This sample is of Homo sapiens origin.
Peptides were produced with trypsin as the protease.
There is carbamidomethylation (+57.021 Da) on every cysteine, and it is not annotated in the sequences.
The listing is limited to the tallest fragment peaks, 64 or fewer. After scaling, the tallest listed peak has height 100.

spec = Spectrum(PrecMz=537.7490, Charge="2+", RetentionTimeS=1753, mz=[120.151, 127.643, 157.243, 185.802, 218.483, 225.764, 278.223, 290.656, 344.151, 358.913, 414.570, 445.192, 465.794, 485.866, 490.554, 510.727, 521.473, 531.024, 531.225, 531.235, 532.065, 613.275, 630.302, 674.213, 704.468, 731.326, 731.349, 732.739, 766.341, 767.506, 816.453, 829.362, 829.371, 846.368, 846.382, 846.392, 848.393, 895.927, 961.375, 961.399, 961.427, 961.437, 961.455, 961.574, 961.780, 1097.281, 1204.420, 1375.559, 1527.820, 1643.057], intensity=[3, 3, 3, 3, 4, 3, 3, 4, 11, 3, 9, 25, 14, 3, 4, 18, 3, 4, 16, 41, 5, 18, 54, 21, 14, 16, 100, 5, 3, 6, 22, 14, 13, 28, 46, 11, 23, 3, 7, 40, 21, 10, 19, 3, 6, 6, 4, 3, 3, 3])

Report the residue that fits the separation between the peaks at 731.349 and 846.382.
Difference 115.033, in line with aspartate (D) (residue mass 115.027).

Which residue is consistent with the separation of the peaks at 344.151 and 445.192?
The step is 101.041; threonine (T) has residue mass 101.048 and matches it.

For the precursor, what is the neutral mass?
The calculation (m/z − 1.00728) × 2 returns 1073.483 Da.

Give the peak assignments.
531.235: y3, 630.302: y4, 731.349: y5, 846.382: y6, 961.399: y7, 344.151: b3, 445.192: b4, 613.275: y4-17, 829.362: y6-17

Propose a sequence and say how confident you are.
- LDDTVY(ph)LR, 99%